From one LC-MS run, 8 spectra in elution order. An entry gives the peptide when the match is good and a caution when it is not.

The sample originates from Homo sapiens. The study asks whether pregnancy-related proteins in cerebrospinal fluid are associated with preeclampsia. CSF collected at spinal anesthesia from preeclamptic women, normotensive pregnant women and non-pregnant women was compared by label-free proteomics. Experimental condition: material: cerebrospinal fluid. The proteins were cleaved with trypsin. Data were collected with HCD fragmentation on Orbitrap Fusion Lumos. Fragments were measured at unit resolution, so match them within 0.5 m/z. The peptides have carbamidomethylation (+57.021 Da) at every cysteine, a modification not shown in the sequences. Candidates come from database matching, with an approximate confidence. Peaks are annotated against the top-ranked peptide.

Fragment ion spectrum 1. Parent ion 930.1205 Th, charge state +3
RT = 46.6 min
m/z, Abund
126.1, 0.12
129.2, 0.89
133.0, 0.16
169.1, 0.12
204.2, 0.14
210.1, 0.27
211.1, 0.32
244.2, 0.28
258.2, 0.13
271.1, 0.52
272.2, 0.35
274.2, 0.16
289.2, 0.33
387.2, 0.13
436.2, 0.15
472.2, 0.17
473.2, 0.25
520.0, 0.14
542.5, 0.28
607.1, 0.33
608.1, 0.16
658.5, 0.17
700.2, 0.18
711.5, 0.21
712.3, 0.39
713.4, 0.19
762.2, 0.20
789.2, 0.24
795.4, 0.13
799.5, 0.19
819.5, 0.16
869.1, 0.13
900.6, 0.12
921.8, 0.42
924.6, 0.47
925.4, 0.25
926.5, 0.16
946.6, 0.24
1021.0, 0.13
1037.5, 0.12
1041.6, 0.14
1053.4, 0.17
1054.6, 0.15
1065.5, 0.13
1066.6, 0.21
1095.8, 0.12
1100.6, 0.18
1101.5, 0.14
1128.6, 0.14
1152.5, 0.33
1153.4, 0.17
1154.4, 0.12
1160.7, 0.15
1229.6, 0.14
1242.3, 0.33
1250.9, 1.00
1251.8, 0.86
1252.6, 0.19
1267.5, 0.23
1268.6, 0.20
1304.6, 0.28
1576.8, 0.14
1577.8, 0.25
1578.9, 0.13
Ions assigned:
y1-H2O 129.2
a1 133.0
y2-H2O 258.2
b2-H2O 271.1
b2 289.2
y3-H2O 387.2
b9 2+ 542.5
b10 2+ 607.1
b6 700.2
y5 712.3
y5 iso1 713.4
y13 2+ 789.2
y15 2+ 921.8
y7 925.4
y7 iso1 926.5
b8 946.6
y8 1053.4
b9-H2O 1065.5
y18 2+ 1095.8
y9 1152.5
y9 iso1 1153.4
y21 2+ 1250.9
y10 1267.5
y10 iso1 1268.6
y13 1576.8
Sequences that fit: {"CKPVNTFVHEPLVDVQNVCFQ[+0.9840]EK": 0.85, "CKPVNTFVHEPLVDVQ[+0.9840]NVCFQEK": 0.05}
Bonds covered: 11 of 22
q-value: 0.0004
Species: Homo sapiens
Observed mass: 2787.340 Da
Stretches of unproven order: C1-K2, P3-N5, F7-V8, P11-V13, N17-V18, C19-K23

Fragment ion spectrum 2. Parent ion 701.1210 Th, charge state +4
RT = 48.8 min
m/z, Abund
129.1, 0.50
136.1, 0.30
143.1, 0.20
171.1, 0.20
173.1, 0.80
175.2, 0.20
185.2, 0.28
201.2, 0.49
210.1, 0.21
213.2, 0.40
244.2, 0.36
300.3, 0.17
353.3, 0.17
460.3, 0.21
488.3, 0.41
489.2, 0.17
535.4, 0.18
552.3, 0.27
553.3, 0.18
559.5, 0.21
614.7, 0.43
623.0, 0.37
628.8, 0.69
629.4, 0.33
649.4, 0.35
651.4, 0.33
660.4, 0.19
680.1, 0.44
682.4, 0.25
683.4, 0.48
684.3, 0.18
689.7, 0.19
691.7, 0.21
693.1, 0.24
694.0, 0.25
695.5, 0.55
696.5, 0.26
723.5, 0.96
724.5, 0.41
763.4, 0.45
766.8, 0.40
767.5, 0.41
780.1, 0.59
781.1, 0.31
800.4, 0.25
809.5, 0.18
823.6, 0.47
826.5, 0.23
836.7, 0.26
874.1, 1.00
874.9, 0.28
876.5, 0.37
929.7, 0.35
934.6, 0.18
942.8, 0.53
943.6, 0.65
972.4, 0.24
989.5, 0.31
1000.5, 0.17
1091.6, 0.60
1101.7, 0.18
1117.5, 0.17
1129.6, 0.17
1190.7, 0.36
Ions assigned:
immonium Y 136.1
a2 143.1
b2 171.1
y1 175.2
b6-NH3 535.4
b6 552.3
y9 2+ 559.5
b7 651.4
y11 2+ 680.1
y12 2+ 723.5
b21 3+ 766.8
y13 2+ 780.1
y7-NH3 or b22 3+ 809.5
y7 826.5
y14 2+ 836.7
b24 3+ 876.5
y16 2+ 929.7
b9 943.6
y8-NH3 or a10 972.4
y8 989.5
b10 1000.5
a11 1101.7
y9 1117.5
b11 1129.6
Sequences that fit: {"GLKPGVVYEGQ[+0.9840]LISIQQYGHQEVTR via the M+1 peak": 0.85}
Bonds covered: 14 of 24
Species: Homo sapiens
Observed mass: 2800.455 Da (M+1 peak)
Stretches of unproven order: G1-L2, K3-V6, Y8-E9, I15-Q16, G19-Q21, E22-T24

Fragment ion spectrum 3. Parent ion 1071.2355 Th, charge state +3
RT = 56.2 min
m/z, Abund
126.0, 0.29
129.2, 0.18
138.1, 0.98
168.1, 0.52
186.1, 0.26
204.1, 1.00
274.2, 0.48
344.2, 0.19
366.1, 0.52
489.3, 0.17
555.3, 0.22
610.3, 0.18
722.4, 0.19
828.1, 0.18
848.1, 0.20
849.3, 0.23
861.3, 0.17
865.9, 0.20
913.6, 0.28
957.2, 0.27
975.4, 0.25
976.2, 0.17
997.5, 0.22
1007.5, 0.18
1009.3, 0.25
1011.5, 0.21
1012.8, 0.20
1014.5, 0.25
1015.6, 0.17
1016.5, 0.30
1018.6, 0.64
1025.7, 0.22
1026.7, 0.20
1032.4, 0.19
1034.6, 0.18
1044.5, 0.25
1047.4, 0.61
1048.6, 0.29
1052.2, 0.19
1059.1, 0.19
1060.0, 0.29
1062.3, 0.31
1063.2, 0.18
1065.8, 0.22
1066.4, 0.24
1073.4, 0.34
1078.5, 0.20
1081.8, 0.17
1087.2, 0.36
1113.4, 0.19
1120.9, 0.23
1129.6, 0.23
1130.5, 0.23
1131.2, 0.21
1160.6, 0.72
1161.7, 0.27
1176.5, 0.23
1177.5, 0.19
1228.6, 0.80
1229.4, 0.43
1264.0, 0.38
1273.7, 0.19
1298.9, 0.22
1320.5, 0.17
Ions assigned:
y5 489.3
b6-NH3 555.3
b21 3+ 722.4
y17 2+ 849.3
y8 861.3
a10 1011.5
y29 3+ 1014.5
y10 1047.4
y10 iso1 1048.6
y11 1160.6
y11 iso1 1161.7
b11 1176.5
b11 iso1 1177.5
y23 2+ 1228.6
y24 2+ 1264.0
y12 or b12 1273.7
y25 2+ 1320.5
Sequences that fit: {"LGTGENLAPWHPIKPGGVLILGQ[+0.9840]EQDTVGGR via the M+1 peak": 0.45}
Observed mass: 3210.685 Da (M+1 peak)

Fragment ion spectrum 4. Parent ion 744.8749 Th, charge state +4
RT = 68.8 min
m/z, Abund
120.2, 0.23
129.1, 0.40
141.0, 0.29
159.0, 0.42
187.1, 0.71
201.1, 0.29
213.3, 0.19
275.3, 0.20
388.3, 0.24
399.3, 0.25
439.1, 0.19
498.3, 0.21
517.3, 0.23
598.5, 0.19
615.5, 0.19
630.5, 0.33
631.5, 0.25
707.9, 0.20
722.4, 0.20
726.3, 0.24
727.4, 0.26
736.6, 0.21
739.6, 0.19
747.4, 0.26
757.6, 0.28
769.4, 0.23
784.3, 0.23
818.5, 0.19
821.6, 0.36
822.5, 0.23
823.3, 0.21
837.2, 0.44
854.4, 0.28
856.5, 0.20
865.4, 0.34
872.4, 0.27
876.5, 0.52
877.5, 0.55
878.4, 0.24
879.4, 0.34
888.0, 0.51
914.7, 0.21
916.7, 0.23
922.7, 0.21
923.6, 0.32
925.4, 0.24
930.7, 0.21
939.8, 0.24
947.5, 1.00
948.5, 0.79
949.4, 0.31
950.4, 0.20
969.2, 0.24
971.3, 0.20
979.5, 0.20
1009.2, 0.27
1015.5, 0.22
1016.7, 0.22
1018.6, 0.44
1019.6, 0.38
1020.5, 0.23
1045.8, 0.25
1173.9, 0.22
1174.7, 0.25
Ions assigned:
y1-H2O 129.1
a2 159.0
b2 187.1
y2 275.3
y3 388.3
b4-NH3 399.3
b5-NH3 498.3
y4 517.3
y5 630.5
y6-H2O 727.4
y22 3+ 854.4
b15-H2O 2+ 856.5
b15 2+ 865.4
y7 876.5
y23 3+ 888.0
y24 3+ 930.7
y8 947.5
b17 2+ 979.5
y9 1018.6
y20 2+ 1174.7
Sequences that fit: {"ADQTVLTEDEKKELEN[+0.9840]LAAMDLELQK via the M+1 peak": 0.45, "ADQ[+0.9840]TVLTEDEKKELENLAAMDLELQK via the M+1 peak": 0.40}
Species: Homo sapiens
Observed mass: 2975.470 Da (M+1 peak)

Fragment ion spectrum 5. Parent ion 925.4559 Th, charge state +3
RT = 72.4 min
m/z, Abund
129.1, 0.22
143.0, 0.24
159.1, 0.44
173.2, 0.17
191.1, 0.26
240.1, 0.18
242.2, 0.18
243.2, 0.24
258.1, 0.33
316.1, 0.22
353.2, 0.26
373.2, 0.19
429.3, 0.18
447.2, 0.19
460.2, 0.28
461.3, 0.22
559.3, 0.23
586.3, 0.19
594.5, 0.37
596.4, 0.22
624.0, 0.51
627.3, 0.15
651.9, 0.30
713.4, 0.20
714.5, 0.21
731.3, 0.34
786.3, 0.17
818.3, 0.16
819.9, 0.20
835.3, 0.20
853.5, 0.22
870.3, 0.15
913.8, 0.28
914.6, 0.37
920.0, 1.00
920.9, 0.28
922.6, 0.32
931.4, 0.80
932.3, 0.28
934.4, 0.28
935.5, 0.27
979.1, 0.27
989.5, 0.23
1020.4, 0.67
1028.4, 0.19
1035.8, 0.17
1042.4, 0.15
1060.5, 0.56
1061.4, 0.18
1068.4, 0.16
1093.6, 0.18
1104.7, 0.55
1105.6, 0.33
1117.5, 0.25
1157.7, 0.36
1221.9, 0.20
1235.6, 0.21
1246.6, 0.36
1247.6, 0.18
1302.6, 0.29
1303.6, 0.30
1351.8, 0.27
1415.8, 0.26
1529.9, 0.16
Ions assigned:
y1-H2O 129.1
immonium W 159.1
a2 191.1
b3-H2O 258.1
b7 2+ 353.2
y3-NH3 373.2
y4-H2O 429.3
y4 447.2
b10 2+ 559.3
y5 594.5
b11 2+ 624.0
y11 2+ 651.9
y6-H2O 713.4
y6 731.3
b8 818.3
y15 2+ 922.6
b9 931.4
b9 iso1 932.3
y16 2+ 979.1
y8 989.5
y17 2+ 1035.8
y9-H2O 1042.4
y9 1060.5
y9 iso1 1061.4
b10 1117.5
y19 2+ 1157.7
y20 2+ 1221.9
b11 1246.6
b11 iso1 1247.6
y11 1302.6
y11 iso1 1303.6
y12 1415.8
Sequences that fit: {"SMGGKEDLIWELLNQAQ[+0.9840]EHFGKDK": 0.95}
Bonds covered: 14 of 23
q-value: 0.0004
Species: Homo sapiens
Observed mass: 2773.346 Da
Stretches of unproven order: S1-G4, E6-D7, N14-Q15, Q17-E18, G21-K24

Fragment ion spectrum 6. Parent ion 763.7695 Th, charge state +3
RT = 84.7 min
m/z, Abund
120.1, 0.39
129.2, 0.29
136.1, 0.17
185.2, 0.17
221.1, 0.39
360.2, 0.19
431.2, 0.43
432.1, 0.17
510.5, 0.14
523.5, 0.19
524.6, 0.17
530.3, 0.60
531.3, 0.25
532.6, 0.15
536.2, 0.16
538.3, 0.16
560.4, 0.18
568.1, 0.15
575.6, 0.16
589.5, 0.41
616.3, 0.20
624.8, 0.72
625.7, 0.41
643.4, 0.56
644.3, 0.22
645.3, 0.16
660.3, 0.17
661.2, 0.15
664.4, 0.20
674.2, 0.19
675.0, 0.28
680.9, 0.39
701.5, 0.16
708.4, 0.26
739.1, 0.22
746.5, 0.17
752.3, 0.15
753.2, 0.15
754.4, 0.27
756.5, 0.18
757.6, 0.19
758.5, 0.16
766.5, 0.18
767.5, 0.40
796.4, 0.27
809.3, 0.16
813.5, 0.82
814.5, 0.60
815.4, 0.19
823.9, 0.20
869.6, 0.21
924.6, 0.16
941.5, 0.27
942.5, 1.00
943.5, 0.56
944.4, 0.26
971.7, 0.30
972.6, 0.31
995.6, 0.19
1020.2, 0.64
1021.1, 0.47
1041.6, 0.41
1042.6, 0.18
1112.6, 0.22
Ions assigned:
y3 360.2
y4 431.2
y4 iso1 432.1
y5 530.3
y5 iso1 531.3
b11 2+ 589.5
b12 2+ 624.8
y6 643.4
y6 iso1 644.3
b6 664.4
b14 2+ 739.1
y7 756.5
b15 2+ 767.5
y8 813.5
b16 2+ 823.9
y9-H2O 924.6
y9 942.5
y9 iso1 943.5
y19 2+ 995.6
y10 1041.6
y10 iso1 1042.6
y11 1112.6
Sequences that fit: {"LDAHKVLSALQ[+0.9840]AVQ[+0.9840]GLLVAQGR": 0.95}
Bonds covered: 11 of 21
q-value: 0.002
Species: Homo sapiens
Observed mass: 2288.287 Da
Stretches of unproven order: L1-A3, H4-V6, L7-Q11, Q20-R22

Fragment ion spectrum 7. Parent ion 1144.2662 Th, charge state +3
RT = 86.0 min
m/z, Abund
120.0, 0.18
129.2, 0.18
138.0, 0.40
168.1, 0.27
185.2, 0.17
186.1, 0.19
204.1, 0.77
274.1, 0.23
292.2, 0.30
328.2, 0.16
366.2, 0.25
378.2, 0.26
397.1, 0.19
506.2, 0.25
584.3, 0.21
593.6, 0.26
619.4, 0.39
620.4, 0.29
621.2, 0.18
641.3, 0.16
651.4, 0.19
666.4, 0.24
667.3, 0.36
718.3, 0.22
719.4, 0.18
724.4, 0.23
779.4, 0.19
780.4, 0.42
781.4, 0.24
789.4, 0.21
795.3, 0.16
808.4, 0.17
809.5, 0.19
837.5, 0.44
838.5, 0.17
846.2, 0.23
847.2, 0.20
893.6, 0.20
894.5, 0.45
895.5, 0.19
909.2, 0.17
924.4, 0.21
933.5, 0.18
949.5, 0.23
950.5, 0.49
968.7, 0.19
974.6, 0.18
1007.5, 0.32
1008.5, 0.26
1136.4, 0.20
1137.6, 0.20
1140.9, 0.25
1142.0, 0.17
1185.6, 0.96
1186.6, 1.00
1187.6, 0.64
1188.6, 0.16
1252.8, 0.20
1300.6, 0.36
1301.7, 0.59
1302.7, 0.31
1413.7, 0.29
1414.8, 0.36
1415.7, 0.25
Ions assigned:
immonium F 120.0
y2-H2O 186.1
y2 204.1
y3-NH3 274.1
y4 378.2
y5 506.2
y12 2+ 593.6
y6 619.4
b5 667.3
y7 718.3
b6 780.4
b6 iso1 781.4
y8 789.4
b7 837.5
b7 iso1 838.5
b8-NH3 933.5
b8 950.5
y10 974.6
b9 1007.5
b9 iso1 1008.5
y12 1185.6
y13 1300.6
y14 1413.7
Sequences that fit: {"FVYQQ[+0.9840]IGLGPIEEDTILVIDPNNAAVLQSSGK via the M+1 peak": 0.60, "FVYQQIGLGPIEEDTILVIDPN[+0.9840]NAAVLQSSGK via the M+1 peak": 0.20}
Observed mass: 3429.777 Da (M+1 peak)

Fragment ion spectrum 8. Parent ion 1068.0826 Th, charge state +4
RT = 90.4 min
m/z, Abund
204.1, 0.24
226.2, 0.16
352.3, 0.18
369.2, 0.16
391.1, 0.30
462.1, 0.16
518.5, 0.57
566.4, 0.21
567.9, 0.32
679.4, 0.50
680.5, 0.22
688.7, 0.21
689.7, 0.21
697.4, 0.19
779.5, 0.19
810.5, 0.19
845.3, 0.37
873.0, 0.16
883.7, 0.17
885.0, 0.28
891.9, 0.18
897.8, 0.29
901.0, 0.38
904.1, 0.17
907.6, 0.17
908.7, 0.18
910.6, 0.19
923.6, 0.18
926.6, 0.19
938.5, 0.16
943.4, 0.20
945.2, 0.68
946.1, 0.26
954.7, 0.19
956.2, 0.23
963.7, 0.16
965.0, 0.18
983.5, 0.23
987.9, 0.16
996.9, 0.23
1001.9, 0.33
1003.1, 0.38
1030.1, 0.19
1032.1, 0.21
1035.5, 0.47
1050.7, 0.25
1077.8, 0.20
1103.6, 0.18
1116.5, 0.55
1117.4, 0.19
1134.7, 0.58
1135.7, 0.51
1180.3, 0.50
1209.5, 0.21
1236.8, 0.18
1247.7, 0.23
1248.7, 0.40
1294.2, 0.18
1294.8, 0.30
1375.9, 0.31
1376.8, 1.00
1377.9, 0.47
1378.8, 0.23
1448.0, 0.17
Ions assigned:
b3 352.3
b8 2+ 462.1
b9 2+ 518.5
b5 566.4
b10 2+ 567.9
b12 2+ or y12 2+ 688.7
b6 697.4
y7 845.3
y17 2+ 945.2
b17 2+ 956.2
b9 1035.5
b19 2+ 1077.8
y30 3+ 1116.5
b10 1134.7
b10 iso1 1135.7
b11 1247.7
y23 2+ 1294.2
y12 1376.8
y12 iso1 1377.9
Sequences that fit: {"TIHLTMPQLVLQGSYDLQDLLAQAELPAILHTELNLQK via the M+1 peak": 0.35, "TIHLTMPQLVLQGSYDLQDLLAQAELPAILHTELNLQ[+0.9840]K": 0.30, "TIHLTMPQLVLQGSYDLQDLLAQAELPAILHTELN[+0.9840]LQK": 0.10}
Observed mass: 4268.301 Da (M+1 peak)